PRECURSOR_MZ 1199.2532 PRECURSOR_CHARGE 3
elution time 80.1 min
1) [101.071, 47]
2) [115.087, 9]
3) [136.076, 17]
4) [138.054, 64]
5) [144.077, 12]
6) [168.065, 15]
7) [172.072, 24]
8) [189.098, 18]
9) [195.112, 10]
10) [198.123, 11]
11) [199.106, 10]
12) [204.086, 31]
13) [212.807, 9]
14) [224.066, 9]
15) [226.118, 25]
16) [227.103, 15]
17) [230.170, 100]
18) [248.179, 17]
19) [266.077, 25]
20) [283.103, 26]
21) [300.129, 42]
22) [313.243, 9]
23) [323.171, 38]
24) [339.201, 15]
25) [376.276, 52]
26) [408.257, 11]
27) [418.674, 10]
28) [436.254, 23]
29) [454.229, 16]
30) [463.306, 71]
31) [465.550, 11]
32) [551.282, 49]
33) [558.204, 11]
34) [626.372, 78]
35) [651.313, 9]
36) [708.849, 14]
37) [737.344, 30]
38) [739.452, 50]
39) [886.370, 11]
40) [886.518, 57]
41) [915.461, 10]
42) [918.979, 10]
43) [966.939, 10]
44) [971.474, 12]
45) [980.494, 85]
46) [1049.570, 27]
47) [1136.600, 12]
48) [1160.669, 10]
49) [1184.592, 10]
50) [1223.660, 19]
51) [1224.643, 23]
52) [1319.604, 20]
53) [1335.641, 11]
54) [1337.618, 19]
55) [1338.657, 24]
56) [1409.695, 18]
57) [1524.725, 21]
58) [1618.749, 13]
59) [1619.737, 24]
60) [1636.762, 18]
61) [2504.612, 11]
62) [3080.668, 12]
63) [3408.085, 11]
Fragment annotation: {"y1": 376.28, "y2": 463.31, "y3": 626.37, "y4": 739.45, "y5": 886.52, "y6": 1049.57, "y7": 1136.60, "y8": 1223.66, "y9": 1338.66, "y10": 1409.70, "y11": 1524.73, "y15^2": 980.49, "b2": 172.07, "b3": 300.13, "b13": 1636.76, "b3-NH3": 283.10, "b13-H2O": 1618.75, "b13-NH3": 1619.74, "b16-NH3^2": 971.47, "a2": 144.08, "internal-PP": 195.11, "internal-QP-CO": 198.12, "internal-TP": 199.11, "internal-QP": 226.12, "internal-PE": 227.10, "internal-PPQ": 323.17, "internal-PQL": 339.20, "internal-PPQL": 436.25, "internal-PQLD": 454.23, "internal-PPQLD": 551.28, "internal-PESED": 558.20, "internal-PESEDK[TMT6plex]": 915.46, "immonium Q": 101.07, "immonium Y": 136.08, "whole tag": 230.17}
First choice: NGQPESEDK[TMT6plex]YGTTPPQLDADSSYFLYSK[TMT6plex]
ID confidence: 0.99
Mods: a TMT 6/10/11-plex tag on K9 and a TMT 6/10/11-plex tag on K28
Calculated monoisotopic mass: 3594.7408 Da
Precursor error: -0.8 ppm
Bonds covered: 14 of 27
Organism: Bos taurus
Observed mass: 3594.738 Da
Order taken from the database: N1-G2, P4-T13, P14-L17

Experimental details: The material is from Bos taurus. The study asks how the plasma proteome of dairy cows changes during the transition from late pregnancy to early lactation, and whether it differs between over-conditioned (high body condition score) and normal cows. Plasma from 5 cows per group at days -49, +7 and +21 relative to calving was measured by TMT 10plex quantitative proteomics, with a pooled internal standard in each plex. Cleavage enzyme: trypsin. Data were collected on Q Exactive Plus.